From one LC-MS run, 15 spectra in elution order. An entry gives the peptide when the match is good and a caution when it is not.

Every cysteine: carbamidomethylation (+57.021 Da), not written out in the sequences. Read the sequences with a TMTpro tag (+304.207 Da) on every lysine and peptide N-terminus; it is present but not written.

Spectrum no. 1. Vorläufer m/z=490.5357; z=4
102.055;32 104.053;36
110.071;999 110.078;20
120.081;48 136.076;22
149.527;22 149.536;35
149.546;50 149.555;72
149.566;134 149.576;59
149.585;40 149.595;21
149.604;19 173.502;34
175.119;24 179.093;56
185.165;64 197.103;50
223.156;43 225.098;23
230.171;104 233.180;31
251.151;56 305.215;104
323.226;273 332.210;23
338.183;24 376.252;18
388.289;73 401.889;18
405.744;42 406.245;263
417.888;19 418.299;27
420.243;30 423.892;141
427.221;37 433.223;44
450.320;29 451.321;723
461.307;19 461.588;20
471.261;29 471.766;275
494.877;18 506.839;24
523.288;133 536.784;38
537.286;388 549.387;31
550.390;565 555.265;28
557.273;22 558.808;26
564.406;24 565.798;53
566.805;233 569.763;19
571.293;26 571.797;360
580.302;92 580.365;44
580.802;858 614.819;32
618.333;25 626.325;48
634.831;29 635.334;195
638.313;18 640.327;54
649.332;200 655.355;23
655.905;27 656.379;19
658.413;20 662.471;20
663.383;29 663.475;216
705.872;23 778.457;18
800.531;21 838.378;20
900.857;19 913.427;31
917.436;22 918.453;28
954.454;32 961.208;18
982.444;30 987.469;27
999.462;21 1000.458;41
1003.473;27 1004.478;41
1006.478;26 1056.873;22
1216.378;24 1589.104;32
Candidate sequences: unassigned

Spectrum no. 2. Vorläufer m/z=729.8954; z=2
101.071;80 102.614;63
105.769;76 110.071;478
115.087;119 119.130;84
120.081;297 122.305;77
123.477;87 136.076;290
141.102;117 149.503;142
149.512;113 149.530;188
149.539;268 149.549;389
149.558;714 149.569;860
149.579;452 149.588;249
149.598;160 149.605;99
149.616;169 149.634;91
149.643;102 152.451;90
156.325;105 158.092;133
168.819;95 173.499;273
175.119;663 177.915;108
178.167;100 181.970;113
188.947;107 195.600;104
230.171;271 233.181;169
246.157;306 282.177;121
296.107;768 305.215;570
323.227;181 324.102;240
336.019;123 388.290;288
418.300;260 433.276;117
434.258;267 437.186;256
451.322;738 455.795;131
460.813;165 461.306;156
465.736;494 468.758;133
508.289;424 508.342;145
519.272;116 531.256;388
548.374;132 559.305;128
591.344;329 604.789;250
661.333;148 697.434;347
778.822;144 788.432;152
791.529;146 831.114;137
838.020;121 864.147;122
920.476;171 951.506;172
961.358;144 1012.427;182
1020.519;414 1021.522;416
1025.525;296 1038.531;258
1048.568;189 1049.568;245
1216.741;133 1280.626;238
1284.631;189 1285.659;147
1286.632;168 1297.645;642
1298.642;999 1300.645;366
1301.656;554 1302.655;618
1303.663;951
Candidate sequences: {"ETSSLESFVR": "very low"}
Labelled peaks: 120.081 (immonium F); 158.092 (y1-NH3); 175.119 (y1); 305.215 (tag ion); 434.258 (b1); 508.289 (y4); 951.506 (b6); 1020.519 (b7-H2O); 1021.522 (b7-H2O isotope); 1025.525 (y9); 1038.531 (b7)

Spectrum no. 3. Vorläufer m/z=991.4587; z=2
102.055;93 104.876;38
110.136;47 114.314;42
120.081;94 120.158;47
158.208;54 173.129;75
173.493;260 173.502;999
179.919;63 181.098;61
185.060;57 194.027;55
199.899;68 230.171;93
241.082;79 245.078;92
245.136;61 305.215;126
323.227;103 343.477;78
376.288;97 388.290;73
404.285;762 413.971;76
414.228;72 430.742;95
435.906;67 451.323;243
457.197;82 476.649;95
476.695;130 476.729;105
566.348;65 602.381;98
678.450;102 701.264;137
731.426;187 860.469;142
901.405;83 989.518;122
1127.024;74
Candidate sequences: no confident match

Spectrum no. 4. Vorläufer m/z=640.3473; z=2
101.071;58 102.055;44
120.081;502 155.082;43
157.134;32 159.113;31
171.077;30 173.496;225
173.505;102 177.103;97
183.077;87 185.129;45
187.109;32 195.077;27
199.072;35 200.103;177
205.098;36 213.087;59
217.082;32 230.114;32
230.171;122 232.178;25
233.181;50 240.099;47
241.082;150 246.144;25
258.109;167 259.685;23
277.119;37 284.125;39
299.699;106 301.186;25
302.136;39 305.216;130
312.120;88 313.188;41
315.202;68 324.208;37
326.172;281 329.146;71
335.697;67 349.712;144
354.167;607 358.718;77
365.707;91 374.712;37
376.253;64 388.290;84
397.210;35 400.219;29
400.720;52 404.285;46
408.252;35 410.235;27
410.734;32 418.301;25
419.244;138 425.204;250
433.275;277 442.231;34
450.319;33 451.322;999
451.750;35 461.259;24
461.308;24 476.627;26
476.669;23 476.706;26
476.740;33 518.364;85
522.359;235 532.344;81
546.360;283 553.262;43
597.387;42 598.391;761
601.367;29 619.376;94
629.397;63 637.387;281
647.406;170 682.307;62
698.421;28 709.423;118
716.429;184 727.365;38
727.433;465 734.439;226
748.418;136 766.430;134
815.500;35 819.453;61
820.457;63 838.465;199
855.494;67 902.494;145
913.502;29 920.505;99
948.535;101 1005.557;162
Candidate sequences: no confident match

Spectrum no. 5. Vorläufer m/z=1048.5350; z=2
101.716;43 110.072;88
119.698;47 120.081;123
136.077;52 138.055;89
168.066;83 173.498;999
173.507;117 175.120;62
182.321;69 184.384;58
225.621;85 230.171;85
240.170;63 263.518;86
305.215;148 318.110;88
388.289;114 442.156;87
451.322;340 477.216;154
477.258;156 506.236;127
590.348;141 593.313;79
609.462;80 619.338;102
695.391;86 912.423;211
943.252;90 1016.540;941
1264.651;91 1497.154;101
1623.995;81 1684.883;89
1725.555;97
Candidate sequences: no reliable match

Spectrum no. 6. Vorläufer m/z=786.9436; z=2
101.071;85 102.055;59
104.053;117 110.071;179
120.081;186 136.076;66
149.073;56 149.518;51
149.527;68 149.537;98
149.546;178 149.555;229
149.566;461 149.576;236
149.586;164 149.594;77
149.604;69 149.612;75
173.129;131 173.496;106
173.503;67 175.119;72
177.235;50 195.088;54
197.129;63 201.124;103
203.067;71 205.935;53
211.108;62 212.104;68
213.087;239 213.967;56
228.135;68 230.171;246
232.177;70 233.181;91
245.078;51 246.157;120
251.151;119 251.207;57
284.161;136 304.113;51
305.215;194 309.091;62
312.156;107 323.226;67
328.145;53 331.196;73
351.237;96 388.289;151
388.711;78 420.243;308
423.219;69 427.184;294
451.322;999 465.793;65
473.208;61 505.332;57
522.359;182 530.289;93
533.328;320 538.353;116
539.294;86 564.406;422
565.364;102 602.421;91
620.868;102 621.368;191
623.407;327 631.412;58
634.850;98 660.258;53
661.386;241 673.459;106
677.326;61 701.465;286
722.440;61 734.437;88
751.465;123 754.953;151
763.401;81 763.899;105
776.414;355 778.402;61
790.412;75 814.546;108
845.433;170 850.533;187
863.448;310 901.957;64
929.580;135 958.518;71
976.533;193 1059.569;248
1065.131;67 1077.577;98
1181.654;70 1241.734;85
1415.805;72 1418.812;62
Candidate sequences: unidentified

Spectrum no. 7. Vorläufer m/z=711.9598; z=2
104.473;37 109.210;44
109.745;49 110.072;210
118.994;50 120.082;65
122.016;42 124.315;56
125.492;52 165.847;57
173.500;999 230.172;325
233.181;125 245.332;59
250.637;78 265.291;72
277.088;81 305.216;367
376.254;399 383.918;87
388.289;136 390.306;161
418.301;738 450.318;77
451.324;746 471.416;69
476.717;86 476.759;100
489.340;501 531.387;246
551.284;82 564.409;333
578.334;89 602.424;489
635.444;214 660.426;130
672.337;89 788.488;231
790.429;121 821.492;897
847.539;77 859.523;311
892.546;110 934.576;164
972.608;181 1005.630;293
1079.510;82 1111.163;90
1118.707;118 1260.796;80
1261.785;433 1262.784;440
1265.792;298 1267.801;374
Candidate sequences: {"LLEQALK": "high"}
Calculated monoisotopic mass: 1421.9103 Da | Precursor mass error: -3.7 ppm | Residues the ladder does not order: none
Labelled peaks: 305.216 (tag ion); 390.306 (a1); 418.301 (b1); 451.324 (y1); 531.387 (b2); 564.409 (y2); 635.444 (y3); 660.426 (b3); 788.488 (b4); 859.523 (b5); 892.546 (y5); 972.608 (b6); 1005.630 (y6)

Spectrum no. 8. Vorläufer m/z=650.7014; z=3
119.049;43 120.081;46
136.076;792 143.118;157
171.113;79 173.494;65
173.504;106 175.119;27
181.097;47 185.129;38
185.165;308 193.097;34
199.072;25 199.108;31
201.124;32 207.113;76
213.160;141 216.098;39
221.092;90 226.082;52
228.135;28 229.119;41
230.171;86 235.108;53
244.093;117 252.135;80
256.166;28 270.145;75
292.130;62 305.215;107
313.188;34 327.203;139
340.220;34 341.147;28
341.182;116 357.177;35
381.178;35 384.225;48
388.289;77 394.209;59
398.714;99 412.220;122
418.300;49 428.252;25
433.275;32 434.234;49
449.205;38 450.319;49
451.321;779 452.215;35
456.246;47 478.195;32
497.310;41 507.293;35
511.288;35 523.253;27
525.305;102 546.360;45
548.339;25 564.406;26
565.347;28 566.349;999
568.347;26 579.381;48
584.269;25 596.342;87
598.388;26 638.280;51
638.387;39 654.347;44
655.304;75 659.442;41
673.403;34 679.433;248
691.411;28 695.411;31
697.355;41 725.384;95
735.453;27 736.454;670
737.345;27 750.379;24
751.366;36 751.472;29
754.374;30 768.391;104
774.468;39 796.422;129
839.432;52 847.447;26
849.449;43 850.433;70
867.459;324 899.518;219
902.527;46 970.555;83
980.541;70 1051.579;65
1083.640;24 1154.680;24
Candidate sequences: unassigned

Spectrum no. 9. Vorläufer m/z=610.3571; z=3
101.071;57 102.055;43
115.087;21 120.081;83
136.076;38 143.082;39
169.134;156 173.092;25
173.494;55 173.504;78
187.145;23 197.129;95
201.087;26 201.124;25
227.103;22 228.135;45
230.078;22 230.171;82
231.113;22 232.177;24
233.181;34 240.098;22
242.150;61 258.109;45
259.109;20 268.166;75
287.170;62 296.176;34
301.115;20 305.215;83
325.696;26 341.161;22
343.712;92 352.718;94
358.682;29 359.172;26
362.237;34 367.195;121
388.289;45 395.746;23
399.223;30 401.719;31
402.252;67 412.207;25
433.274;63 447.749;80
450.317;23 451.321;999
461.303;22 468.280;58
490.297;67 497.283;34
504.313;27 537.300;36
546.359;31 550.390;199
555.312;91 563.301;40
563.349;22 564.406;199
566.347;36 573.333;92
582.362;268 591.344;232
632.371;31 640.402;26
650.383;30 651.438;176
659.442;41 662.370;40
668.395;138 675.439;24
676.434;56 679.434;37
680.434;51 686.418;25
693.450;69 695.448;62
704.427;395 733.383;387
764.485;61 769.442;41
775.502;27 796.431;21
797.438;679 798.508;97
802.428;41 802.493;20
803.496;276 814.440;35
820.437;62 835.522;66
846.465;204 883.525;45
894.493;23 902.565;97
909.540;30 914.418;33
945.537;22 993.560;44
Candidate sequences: unidentified

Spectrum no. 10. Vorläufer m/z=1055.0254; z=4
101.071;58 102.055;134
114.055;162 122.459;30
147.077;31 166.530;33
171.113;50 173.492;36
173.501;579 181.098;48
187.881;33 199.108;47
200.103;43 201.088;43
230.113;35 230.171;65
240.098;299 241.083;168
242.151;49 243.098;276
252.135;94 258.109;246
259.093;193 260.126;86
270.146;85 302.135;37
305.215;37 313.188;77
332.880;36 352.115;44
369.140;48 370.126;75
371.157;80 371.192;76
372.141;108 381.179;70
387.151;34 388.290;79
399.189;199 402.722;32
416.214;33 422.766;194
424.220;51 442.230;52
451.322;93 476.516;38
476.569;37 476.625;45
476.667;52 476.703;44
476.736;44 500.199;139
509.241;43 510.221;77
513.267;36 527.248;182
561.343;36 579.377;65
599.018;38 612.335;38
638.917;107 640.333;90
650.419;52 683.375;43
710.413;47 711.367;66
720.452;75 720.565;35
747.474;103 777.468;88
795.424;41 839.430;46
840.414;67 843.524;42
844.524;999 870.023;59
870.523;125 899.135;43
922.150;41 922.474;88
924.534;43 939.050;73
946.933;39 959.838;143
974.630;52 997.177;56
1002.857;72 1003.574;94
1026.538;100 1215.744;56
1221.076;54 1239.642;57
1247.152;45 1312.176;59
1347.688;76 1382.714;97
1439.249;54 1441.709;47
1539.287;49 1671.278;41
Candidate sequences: no confident match

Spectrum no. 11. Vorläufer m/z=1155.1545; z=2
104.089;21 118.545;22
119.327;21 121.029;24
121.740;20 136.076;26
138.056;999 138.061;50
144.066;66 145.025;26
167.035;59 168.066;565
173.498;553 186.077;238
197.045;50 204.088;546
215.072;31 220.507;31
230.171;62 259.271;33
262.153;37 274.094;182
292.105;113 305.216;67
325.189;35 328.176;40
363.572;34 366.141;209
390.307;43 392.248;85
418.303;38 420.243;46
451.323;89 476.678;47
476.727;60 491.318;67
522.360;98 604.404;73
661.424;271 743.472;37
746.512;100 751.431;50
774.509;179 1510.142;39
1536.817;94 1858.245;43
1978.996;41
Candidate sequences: no peptide assigned

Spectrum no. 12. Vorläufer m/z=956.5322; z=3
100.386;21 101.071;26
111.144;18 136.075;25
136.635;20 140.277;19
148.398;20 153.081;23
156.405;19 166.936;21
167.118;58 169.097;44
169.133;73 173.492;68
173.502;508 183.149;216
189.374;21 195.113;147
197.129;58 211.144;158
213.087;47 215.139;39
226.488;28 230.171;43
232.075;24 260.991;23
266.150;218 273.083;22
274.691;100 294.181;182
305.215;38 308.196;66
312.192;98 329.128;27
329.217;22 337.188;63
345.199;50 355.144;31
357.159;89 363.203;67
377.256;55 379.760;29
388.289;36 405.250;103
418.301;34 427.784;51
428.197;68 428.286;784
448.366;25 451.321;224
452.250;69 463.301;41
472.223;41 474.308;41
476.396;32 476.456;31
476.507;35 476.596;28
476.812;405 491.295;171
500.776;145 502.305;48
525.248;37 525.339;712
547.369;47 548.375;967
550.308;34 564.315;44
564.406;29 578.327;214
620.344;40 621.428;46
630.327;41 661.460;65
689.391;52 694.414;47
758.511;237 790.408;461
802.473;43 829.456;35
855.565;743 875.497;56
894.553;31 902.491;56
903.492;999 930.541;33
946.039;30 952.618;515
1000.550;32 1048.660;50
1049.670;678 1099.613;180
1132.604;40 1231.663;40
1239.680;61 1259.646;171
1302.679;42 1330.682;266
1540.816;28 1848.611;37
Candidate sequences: {"WSPDIPACARITCPPPPVPK": "low"}
Labelled peaks: 274.691 (y2++); 294.181 (internal PPV); 305.215 (tag ion); 329.128 (internal PAC); 355.144 (internal CPP); 451.321 (y1); 463.301 (a1); 472.223 (internal ITCP); 491.295 (b1); 548.375 (y2); 578.327 (b2); 790.408 (b4); 875.497 (a5); 903.492 (b5); 1000.550 (b6)
Likely interfering peptide: ANQAIQMACQSLGEPGCTQAQVLSAATIVAK [z=4] - 621.428 (y3); 689.391 (b4); 802.473 (b5); 930.541 (b6)

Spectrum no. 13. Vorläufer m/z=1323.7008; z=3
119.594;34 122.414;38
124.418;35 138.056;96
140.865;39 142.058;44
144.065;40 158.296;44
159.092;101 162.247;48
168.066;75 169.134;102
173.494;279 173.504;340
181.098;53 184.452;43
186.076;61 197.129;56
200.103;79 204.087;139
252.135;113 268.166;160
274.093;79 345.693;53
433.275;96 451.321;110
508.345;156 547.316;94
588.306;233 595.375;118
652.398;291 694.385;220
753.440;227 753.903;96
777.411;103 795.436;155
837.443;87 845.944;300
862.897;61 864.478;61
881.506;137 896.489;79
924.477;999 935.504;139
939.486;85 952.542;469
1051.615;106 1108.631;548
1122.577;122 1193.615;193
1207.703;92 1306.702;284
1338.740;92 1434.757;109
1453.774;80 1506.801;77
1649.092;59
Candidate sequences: unassigned

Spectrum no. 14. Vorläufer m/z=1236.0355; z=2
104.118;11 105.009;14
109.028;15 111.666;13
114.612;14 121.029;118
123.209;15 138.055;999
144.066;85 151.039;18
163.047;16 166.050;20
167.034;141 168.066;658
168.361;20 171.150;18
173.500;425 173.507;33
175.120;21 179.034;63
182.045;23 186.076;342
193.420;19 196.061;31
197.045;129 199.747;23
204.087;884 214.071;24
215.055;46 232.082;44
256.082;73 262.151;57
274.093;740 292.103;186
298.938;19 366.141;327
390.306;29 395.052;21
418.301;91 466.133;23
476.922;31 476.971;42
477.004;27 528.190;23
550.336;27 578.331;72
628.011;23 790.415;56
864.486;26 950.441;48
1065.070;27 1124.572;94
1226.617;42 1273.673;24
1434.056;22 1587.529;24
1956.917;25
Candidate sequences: unassigned

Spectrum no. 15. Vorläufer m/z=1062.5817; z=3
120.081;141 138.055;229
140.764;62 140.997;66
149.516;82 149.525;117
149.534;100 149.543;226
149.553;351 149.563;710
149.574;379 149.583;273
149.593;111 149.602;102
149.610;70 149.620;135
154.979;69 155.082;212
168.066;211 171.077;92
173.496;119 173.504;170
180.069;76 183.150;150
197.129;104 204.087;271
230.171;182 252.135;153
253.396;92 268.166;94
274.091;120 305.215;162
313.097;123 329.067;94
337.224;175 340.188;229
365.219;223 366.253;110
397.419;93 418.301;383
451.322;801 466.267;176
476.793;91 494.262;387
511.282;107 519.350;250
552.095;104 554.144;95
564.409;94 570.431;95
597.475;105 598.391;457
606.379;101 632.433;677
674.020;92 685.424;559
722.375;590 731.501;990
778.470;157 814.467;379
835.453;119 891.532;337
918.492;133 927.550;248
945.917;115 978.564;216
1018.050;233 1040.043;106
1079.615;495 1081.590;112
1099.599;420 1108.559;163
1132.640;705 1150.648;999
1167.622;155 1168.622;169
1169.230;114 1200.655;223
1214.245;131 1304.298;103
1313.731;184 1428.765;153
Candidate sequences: no peptide assigned
Part of the spectrum fits: LTLVCSTAPGPLELDLTGDLESFK [z=3] - 451.322 (y1); 519.350 (b2); 598.391 (y2); 632.433 (b3); 685.424 (y3); 731.501 (b4); 814.467 (y4); 891.532 (b5); 927.550 (y5); 978.564 (b6); 1079.615 (b7); 1099.599 (y7); 1150.648 (b8); 1313.731 (y9)

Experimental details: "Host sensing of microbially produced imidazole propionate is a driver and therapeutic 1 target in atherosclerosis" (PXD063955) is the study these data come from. Sample organism: Mus musculus. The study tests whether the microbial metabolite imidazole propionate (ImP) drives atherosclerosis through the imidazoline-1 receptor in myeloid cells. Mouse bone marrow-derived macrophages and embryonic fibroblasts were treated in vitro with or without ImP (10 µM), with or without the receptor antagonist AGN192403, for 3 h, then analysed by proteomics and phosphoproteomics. The digesting enzyme was trypsin. Fragment spectra were generated by HCD and measured on Orbitrap Fusion.